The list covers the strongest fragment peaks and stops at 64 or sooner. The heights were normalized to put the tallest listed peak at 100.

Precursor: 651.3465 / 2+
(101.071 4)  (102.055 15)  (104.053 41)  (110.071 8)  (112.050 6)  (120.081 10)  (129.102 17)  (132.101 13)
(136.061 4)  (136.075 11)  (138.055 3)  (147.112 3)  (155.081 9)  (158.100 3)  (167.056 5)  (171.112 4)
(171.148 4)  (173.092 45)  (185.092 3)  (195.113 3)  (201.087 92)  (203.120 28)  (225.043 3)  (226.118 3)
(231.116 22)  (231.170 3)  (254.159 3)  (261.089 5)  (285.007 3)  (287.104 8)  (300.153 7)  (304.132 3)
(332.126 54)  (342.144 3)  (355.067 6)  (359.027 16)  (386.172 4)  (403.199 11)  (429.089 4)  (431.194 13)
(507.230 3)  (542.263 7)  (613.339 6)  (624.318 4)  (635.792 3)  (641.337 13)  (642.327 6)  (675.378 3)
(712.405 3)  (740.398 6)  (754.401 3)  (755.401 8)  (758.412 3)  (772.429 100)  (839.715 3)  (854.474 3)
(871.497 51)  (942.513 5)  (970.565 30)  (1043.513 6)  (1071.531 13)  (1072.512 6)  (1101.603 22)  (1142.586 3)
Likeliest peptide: AEMVVPRSSNVL [0.99]
Theoretical neutral mass: 1300.6809 Da
Error: -1.9 ppm
Matched intensity: 74%
Backbone bonds with an ion: 7 of 11
Source protein: V-type proton ATPase subunit C 1 (ATP6V1C1, P21283)
Organism: Homo sapiens
Order not shown by the fragments: A1-E2, R7-N10
Identified fragments: {"772.429": "y(7)", "201.087": "b(2)", "332.126": "b(3)", "871.497": "y(8)", "173.092": "a(2)", "104.053": "immonium M", "970.565": "y(9)", "203.120": "internal MV-CO", "1101.603": "y(10)", "231.116": "internal MV", "102.055": "immonium E", "1071.531": "b(10)", "132.101": "y(1)", "431.194": "b(4)", "641.337": "internal PRSSNV", "403.199": "a(4)", "755.401": "y(7)-NH3", "542.263": "internal PRSSN", "261.089": "internal EM", "254.159": "internal PR", "304.132": "a(3)", "675.378": "y(6)", "231.170": "y(2)", "854.474": "y(8)-NH3"}

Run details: The biological material was derived from Homo sapiens. Immunopeptidomes of renal cell carcinoma tumours from 13 patients were profiled to find tumour-specific HLA class I ligands and neoantigens. Patient exome sequencing gave personalised protein databases. Peptides were identified by database search and de novo sequencing, and each tumour's peptides were fractionated and run as a fraction series. Tissue pulverised and lysed; HLA class I complexes immunopurified with W6/32 antibody on Protein G; peptides eluted in 10% acetic acid; offline RP-HPLC into 11 pooled fractions; nano LC-MS/MS on Q Exactive, label-free. Sample details: material: kidney tumour tissue; clinical group: renal cell carcinoma; extract: HLA class I immunopeptides (W6/32 immunoprecipitation); fraction: 3. The peptides were not produced by a protease digestion step. Data were collected on Q Exactive HF.